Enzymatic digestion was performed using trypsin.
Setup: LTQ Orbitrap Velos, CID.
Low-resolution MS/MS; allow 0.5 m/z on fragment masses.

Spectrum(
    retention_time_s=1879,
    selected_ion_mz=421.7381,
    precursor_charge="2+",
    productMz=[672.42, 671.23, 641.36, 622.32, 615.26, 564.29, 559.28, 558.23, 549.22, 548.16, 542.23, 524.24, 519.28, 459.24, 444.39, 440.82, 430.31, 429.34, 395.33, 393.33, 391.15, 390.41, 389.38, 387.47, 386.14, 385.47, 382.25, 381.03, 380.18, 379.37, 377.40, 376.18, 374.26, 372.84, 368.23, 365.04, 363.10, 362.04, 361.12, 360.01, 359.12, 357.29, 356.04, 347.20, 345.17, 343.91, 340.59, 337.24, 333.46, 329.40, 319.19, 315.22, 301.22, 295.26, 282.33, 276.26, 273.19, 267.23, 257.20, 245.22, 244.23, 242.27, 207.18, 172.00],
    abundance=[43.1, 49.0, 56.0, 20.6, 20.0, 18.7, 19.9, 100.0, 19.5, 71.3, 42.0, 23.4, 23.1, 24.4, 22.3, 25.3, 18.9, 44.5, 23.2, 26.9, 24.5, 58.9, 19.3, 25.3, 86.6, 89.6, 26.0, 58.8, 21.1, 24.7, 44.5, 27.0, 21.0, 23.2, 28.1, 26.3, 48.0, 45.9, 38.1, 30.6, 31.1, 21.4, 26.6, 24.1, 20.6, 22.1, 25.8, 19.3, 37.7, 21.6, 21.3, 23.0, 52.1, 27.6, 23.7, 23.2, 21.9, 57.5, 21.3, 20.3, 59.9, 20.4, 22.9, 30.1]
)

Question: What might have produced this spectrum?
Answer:
#1 GNLKEPGK (confidence 98%)

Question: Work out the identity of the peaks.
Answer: b2 (172.00), y3 (301.22), y7++ (393.33), b5-H2O (524.24), b5 (542.23), y5 (558.23), y5 M+1 (559.28), y6 (671.23)

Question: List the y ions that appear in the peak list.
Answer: y3, y5, y6 and y7.

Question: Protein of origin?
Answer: Glutamine--tRNA ligase (glnS, Q88IU5), residues 148 to 155.

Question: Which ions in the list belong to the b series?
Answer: b2 and b5.

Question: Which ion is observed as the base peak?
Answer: m/z 558.23 is assigned as y5, that is, the last 5 residues (KEPGK), charge 1+.